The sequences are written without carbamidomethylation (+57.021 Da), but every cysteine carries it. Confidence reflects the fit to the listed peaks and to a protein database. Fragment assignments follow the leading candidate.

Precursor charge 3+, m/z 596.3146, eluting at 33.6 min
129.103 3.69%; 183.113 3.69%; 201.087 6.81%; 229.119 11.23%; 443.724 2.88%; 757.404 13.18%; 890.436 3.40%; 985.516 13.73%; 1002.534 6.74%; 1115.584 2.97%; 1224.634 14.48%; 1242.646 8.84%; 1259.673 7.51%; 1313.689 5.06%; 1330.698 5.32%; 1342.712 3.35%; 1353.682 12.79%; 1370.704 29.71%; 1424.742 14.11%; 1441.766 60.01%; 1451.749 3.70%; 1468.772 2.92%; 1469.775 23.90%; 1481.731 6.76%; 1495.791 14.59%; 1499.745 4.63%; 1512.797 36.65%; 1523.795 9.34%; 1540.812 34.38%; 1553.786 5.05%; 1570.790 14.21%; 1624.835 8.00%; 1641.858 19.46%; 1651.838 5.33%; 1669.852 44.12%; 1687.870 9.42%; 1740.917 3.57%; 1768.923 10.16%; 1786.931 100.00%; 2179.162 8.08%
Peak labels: 229.12 y2-H2O, 443.72 b7^2, 757.40 b6, 985.52 b8, 1224.63 b10-H2O, 1242.65 b10, 1342.71 a11, 1353.68 b11-NH3, 1370.70 b11, 1469.78 b12, 1523.80 b13-NH3, 1540.81 b13, 1641.86 a14, 1651.84 b14-H2O, 1669.85 b14, 1786.93 prec
Candidate peptides:
1. TRDRLDEVKEQVAEV, probability 99%
Modifications: none | Backbone bonds with an ion: 8 of 14 | Protein match: Apolipoprotein E (APOE, P02649) | Protein positions: 243-257 | Taxon: Homo sapiens | Measured neutral mass: 1785.922 Da | Residues the ladder does not order: T1-D6, K9-E10

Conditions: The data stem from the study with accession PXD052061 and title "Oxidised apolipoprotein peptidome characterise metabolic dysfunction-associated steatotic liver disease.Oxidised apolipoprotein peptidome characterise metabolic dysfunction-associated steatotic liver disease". The sample was prepared from Homo sapiens. Recorded for this sample: material: serum. Which protease was used? None; the peptides were measured undigested. Instrument for these spectra: Q Exactive.